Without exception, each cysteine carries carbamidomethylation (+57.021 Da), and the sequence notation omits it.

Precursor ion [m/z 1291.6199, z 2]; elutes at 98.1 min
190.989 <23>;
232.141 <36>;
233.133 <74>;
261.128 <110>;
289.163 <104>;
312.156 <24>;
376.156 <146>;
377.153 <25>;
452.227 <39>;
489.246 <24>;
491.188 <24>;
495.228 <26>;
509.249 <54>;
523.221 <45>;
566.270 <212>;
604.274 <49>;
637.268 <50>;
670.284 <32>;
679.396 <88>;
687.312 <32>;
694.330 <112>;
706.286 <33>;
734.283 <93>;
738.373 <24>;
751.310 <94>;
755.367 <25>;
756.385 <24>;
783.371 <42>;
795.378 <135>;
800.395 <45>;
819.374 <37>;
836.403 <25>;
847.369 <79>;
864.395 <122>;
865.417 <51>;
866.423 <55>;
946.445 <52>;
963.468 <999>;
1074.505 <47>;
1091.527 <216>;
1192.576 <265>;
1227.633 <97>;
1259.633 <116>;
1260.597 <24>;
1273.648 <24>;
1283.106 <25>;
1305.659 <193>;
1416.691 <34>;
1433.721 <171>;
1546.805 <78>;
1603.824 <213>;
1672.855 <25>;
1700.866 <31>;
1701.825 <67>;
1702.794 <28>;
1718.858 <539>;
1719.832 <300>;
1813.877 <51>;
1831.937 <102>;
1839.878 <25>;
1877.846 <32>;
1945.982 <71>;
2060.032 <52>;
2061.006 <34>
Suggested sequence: M[+15.9949]LDFNNIN[+0.9840]GLQLTQPATQGGYGGR 99%
Elemental formula: C110H172N32O38S | Monoisotopic mass: 2581.2231 Da | Precursor mass error: +0.8 ppm | Cleavages seen: 21 of 23 | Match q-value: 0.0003 | Measured neutral mass: 2581.225 Da
Ion assignments: y2 at 232.14 | a2 at 233.13 | b2 at 261.13 | y3 at 289.16 | b3-64 at 312.16 | b3 at 376.16 | y4 at 452.23 | internal FNNI at 489.25 | internal DFNN at 491.19 | a4 at 495.23 | y5 at 509.25 | b4 at 523.22 | y6 at 566.27 | b5 at 637.27 | b6-64 at 687.31 | y7 at 694.33 | b6-17 at 734.28 | b6 at 751.31 | y8 at 795.38 | b7-64 at 800.40 | a7 at 836.40 | b7-17 at 847.37 | b7 at 864.40 | y9 at 866.42 | y10-17 at 946.45 | y10 at 963.47 | y11-17 at 1074.51 | y11 at 1091.53 | y12 at 1192.58 | prec-64^2 at 1259.63 | prec-17^2 at 1283.11 | y13 at 1305.66 | y14-17 at 1416.69 | y14 at 1433.72 | y15 at 1546.81 | y16 at 1603.82 | y17-17 at 1701.83 | y17 at 1718.86 | y18 at 1831.94 | y19 at 1945.98 | y20 at 2060.03

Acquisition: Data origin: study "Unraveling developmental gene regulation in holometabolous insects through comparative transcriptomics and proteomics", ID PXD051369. The biological source of the sample is Bombyx mori. Recorded for this sample: material: whole animal; time: pupa, day 3 post-pupation; stage: pupa. The proteins had been digested by trypsin. MS/MS on Orbitrap Exploris 480, fragmentation by HCD.